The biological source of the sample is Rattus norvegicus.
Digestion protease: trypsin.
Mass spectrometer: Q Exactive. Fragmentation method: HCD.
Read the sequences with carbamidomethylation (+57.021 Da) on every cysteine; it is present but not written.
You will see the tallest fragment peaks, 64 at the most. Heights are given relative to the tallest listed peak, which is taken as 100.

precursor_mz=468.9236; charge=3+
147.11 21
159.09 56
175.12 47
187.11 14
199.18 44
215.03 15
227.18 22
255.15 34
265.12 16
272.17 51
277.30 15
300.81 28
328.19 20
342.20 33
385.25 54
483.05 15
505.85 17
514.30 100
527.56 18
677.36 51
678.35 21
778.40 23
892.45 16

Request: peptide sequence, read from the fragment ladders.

For precursor m/z 468.9236 and charge 3+: neutral mass 1403.749 Da.

y ions, from the C-terminus, starting at water plus a proton (19.018):
y1 175.12: +156.10 = R
y2 272.17: +97.05 = P
y3 385.25: +113.08 = L/I
y4 514.30: +129.05 = E
y5 677.36: +163.06 = Y
y6 778.40: +101.04 = T
Delta mass, final y ion to intact peptide (MH+): 626.36 = residues not identified by this step

b series, read from the N-terminus, beginning at a proton (1.007):
b2 227.18: +226.17 = possibly L/I + L/I
b3 342.20: +115.02 = D

Joining the ladders at b 342.20 and y 778.40: 285.16 = possibly E + R, or V + W

So far the sequence reads [226.17]D[285.16]TYELPR, with masses in place of the unread parts. L is written for L/I.

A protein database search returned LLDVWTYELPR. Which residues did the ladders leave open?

LL weighs 226.168, for the gap of 226.17.
VW weighs 285.148, for the gap of 285.16.
The whole peptide comes to 1403.745 Da, against 1403.749 measured.

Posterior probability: 99%
Assigned peaks:
ion	m/z
y4	514.30
imm. W	159.09
y3	385.25
y5	677.36
y2	272.17
y1	175.12
a2	199.18
y2-NH3	255.15
b3	342.20
y6	778.40
b2	227.18
internal LDV	328.19
internal TY	265.12